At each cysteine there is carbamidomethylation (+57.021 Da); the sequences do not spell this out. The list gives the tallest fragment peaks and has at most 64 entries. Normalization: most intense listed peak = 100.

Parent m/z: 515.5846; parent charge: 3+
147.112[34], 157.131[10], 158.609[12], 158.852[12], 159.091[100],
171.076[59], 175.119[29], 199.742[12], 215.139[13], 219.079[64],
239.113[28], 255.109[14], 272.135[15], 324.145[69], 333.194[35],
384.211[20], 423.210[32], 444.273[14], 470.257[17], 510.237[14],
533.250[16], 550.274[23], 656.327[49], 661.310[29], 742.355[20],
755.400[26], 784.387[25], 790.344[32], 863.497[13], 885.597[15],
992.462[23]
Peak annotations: 159.091 is imm(W), 324.145 is int. WH, 656.327 is y4, 333.194 is y2, 147.112 is y1, 790.344 is b6, 661.310 is b5, 755.400 is y5, 470.257 is y3, 533.250 is b4, 272.135 is b2, 255.109 is b2-NH3
Possible sequences:
* DRFNQEVWHWK (confidence 99%)
Formula: C72H97N21O18
Theoretical neutral mass: 1543.7320 Da
Bond coverage: 8 of 10
Observed mass: 1543.732 Da
Stretches of unproven order: D1-R2, F3-N4

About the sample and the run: The sample originates from Caenorhabditis elegans. Conditions of this sample: material: whole worm lysate, RNA bait pulldown; time: gravid adult; medium: NGM plates with E. coli HB101. The digestion used trypsin. Note that the instrument was Q Exactive. Charge deconvolution was applied to those fragments whose charge was readable.